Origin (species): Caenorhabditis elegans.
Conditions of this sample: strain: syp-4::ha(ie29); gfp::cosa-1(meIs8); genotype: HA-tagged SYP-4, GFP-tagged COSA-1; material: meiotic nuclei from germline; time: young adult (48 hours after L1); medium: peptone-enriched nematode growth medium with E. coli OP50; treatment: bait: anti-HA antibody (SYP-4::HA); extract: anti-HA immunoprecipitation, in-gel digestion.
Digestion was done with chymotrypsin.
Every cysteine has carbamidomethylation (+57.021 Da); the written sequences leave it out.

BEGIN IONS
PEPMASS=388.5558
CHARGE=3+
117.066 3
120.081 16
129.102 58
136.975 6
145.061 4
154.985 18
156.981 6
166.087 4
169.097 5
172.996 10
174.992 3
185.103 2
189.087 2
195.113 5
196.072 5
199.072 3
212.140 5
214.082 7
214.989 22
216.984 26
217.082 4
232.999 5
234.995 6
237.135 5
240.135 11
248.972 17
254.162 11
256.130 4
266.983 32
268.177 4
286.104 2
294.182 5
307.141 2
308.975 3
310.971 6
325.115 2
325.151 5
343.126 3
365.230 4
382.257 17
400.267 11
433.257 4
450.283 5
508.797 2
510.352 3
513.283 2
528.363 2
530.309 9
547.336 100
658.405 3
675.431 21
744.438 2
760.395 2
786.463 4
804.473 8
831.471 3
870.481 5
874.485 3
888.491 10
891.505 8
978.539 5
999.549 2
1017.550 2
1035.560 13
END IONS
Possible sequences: {"KGSSEKPRKF": "99%"}
Modifications: none
Formula: C51H86N16O15
Precursor mass error: -0.2 ppm
Bonds covered: 9 of 9
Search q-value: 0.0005
Taxon: Caenorhabditis elegans
Observed mass: 1162.646 Da
Stretches of unproven order: none
Ions assigned: 120.081 = imm. F, 166.087 = y1, 169.097 = b2-NH3, 256.130 = b3-NH3, 294.182 = y2, 382.257 = internal-KPR, 433.257 = y3-NH3, 450.283 = y3, 510.352 = internal-KPRK, 530.309 = y4-NH3, 547.336 = y4, 658.405 = y5-NH3, 675.431 = y5, 786.463 = y6-H2O, 804.473 = y6, 870.481 = b8, 874.485 = y7-NH3, 891.505 = y7, 978.539 = y8, 1017.550 = y9-H2O, 1035.560 = y9